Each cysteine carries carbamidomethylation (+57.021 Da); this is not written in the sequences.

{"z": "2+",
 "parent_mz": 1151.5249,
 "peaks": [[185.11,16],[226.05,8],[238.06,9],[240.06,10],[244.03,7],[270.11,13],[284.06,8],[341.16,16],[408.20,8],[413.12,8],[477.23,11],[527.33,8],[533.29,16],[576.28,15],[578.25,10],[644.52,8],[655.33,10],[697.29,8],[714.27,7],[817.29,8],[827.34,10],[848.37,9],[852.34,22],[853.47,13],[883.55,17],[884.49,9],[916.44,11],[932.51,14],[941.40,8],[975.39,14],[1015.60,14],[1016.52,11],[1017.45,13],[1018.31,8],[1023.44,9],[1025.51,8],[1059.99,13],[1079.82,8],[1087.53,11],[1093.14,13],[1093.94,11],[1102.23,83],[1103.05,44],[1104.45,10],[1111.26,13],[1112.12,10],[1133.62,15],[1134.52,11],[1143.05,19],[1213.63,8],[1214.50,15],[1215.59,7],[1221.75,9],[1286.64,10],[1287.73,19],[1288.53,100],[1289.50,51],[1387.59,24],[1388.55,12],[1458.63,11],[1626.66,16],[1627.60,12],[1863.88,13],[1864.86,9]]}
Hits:
1. TPAAPAS[+79.9663]PAAVPSEGSGGSTTGWR[+10.0083] [secure, 99%]
PTMs: phosphorylation on S7 and a heavy SILAC label on R24
Calculated monoisotopic mass: 2301.0302 Da
Share of listed intensity explained: 49%
Source protein: Major centromere autoantigen B (CENPB, P07199)
Species: Homo sapiens
Neutral mass: 2301.035 Da
Residues the ladder does not order: T1-A3, P5-S7, P8-A9, P12-S13, G15-W23
Labelled peaks:
185.11  y1
270.11  b3
341.16  b4
578.25  b7-98
817.29  b10-98
827.34  b9-17
848.37  y18-98(2+)
916.44  b11-98
932.51  y20-98(2+)
975.39  y10
1017.45  y21(2+)
1102.23  p-98(2+)
1104.45  y11
1286.64  b15-98
1288.53  y13
1289.50  y13+i
1387.59  y14
1388.55  y14+i
1458.63  y15
1626.66  y17
1627.60  y17+i
1863.88  y20-98

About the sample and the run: The biological source of the sample is Homo sapiens. What were the spectra measured on? Orbitrap Fusion. Fragment tolerance: 0.5 m/z.